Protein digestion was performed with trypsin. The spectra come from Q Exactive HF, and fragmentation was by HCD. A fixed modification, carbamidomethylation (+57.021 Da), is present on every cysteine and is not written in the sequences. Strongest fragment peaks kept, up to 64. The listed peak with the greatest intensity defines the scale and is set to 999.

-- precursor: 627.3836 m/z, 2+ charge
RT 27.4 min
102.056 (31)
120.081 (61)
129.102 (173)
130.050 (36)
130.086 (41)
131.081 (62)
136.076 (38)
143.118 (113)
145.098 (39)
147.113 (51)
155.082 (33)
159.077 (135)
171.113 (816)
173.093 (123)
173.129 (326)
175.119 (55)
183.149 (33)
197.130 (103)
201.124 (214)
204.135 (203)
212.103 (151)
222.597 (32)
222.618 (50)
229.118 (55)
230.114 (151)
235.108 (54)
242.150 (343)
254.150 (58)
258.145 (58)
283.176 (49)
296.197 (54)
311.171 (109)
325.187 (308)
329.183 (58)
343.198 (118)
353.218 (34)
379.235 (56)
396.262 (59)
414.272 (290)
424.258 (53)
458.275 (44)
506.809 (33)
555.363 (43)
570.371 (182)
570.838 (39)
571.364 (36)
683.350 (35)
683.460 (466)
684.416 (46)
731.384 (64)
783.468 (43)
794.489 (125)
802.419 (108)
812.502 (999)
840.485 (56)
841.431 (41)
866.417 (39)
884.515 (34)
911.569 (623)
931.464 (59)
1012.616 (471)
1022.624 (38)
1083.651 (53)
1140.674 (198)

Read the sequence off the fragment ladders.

The uncharged mass of the precursor at m/z 627.3836 (2+) is 1252.753 Da.

For the y series, read from the C-terminus and start from water plus a proton (19.018):
y1 147.113: +128.095 = K
y2 204.135: +57.022 = G
y4 414.272: +210.137 = a gap (could be L/I + P, in either order)
y5 570.371: +156.099 = R
y6 683.460: +113.089 = L/I
y7 812.502: +129.042 = E
y8 911.569: +99.067 = V
y9 1012.616: +101.047 = T
y10 1083.651: +71.035 = A
y11 1140.674: +57.023 = G
MH+ minus the last y ion: 113.09 = L/I

In the b series, reading runs from the N-terminus and begins at a proton (1.007):
b2 171.113: +170.106 = a gap (could be A + V, or G + L/I, in either order)
b3 242.150: +71.037 = A
b4 343.198: +101.048 = T
b ion 840.485: +497.287 = a gap, not read here

From these steps alone: LGATVELR<210.137>GK. L = Leu or Ile.

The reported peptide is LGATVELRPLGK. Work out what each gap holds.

PL accounts for the 210.137 gap (calc. 210.137).
The peptide's calculated mass is 1252.750 Da.

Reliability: 0.99
Peak identities: 102.056 [Imm-E], 129.102 [y1-H2O], 130.086 [y1-NH3], 143.118 [a2], 145.098 [int(AT-CO)], 147.113 [y1], 155.082 [int(AT-H2O)], 171.113 [b2], 173.093 [int(AT)], 173.129 [int(TV-CO)], 201.124 [int(TV)], 204.135 [y2], 212.103 [int(GAT-H2O)], 229.118 [int(VE)], 230.114 [int(GAT)], 242.150 [b3], 325.187 [b4-H2O], 329.183 [int(GATV)], 343.198 [b4], 396.262 [y4-H2O], 414.272 [y4], 424.258 [b5-H2O], 506.809 [y9²⁺], 570.371 [y5], 570.838 [y11²⁺], 683.460 [y6], 794.489 [y7-H2O], 812.502 [y7], 840.485 [b8], 911.569 [y8], 1012.616 [y9], 1083.651 [y10], 1140.674 [y11]